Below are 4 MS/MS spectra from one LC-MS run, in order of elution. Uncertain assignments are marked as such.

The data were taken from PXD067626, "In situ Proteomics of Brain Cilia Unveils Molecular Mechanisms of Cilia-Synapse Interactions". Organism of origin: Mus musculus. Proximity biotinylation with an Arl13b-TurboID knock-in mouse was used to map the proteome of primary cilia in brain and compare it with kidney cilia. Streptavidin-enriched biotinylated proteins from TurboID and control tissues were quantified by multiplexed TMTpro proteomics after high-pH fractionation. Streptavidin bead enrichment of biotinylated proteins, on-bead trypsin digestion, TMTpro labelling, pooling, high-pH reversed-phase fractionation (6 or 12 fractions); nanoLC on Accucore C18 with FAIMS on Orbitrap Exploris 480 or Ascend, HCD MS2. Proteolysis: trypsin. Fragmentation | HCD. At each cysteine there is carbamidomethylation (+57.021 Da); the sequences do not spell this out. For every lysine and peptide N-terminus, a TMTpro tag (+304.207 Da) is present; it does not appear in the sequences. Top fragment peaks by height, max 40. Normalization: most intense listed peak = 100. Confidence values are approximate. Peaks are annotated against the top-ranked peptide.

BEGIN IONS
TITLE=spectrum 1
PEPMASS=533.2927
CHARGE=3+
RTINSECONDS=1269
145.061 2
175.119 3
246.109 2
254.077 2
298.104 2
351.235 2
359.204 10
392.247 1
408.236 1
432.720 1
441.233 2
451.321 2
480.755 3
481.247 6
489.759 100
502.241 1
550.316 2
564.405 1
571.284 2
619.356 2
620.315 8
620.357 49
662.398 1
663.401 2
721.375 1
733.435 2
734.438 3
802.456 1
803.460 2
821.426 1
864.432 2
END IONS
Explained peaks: y1 = 175.119 | y3 = 359.204 | y5 = 571.284 | y8 2+ = 441.233 | y9 2+ = 489.759 | b1 = 392.247 | b3 = 620.357 | y8-NH3 = 864.432 | y8-NH3 2+ = 432.720 | y9-H2O 2+ = 480.755 | y9-NH3 2+ = 481.247 | internal PPGR = 408.236 | internal PPGRPD = 620.315
Ranked matches:
#1 SLDPPGRPDSPR (0.99)
Modifications: only the fixed ones; Calculated mass: 1596.8545 Da; Source protein: Metabotropic glycine receptor (Gpr158, Q8C419); Protein's organism: Mus musculus; Termini: one end was not made by the enzyme

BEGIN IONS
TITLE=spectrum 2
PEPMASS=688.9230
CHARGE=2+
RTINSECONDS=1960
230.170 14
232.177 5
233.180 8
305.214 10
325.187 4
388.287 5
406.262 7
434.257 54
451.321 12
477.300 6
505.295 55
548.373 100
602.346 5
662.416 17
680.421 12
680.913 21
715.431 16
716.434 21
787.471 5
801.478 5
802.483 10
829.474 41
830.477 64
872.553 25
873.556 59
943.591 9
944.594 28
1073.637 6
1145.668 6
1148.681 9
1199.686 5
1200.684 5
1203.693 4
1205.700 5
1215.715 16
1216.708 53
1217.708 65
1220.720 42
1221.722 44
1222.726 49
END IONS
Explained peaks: y1 = 451.321 | y2 = 548.373 | y3 = 662.416 | y5 = 872.553 | y6 = 943.591 | b1 = 434.257 | b2 = 505.295 | b3 = 602.346 | b4 = 715.431 | b5 = 829.474 | a1 = 406.262 | a2 = 477.300 | a5 = 801.478 | internal PLN = 325.187 | intact tag = 305.214
Ranked matches:
#1 EAPLNPK (0.99)
Modifications: only the fixed ones; Calculated mass: 1375.8320 Da; Termini: one end was not made by the enzyme

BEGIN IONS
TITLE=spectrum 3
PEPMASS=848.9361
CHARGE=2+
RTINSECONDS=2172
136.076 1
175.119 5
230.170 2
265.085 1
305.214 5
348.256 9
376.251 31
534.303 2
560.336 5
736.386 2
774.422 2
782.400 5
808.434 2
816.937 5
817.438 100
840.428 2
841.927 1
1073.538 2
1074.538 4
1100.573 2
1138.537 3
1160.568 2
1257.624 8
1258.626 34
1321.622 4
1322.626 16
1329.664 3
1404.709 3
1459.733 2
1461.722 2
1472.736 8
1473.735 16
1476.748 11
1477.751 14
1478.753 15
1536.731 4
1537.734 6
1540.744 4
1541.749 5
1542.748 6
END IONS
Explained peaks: y1 = 175.119 | y12 = 1321.622 | b1 = 376.251 | b3 = 560.336 | y4-CH4SO = 534.303 | y10-CH4SO = 1073.538 | y11-CH4SO = 1160.568 | y12-CH4SO = 1257.624 | a1 = 348.256 | precursor-CH4SO 2+ = 816.937 | precursor-NH3 2+ = 840.428 | imm Y = 136.076 | intact tag = 305.214
Ranked matches:
#1 APSPANGAEM[Oxidation]LYR (0.45)

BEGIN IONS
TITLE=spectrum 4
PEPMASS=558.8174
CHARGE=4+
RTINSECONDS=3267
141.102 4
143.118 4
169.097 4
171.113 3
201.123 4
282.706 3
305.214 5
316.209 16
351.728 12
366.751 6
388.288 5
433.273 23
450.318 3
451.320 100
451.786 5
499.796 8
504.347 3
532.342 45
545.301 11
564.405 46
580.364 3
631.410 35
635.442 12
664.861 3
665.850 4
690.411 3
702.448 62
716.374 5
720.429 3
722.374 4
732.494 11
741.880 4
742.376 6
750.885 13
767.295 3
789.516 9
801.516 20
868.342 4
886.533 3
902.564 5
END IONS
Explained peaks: y1 = 451.320 | y2 = 564.405 | y2 2+ = 282.706 | y3 = 635.442 | y4 = 732.494 | y4 2+ = 366.751 | y5 = 789.516 | y11 2+ = 665.850 | y12 2+ = 716.374 | b1 = 433.273 | b2 = 532.342 | b3 = 631.410 | b4 = 702.448 | b5 = 801.516 | b6 = 902.564 | y6-H2O = 886.533 | a2 = 504.347 | internal PA-CO = 141.102 | internal VA-CO = 143.118 | internal PA = 169.097 | internal VA = 171.113 | internal VT = 201.123 | intact tag = 305.214
Ranked matches:
#1 QVVAVTGDGT[Dehydrated]NDGPALK (0.45)
#2 QVVAVTGD[Dehydrated]GTNDGPALK (0.25)
#3 QVVAVTGDGTND[Dehydrated]GPALK (0.20)
Positional isomers that this scan does not fully resolve.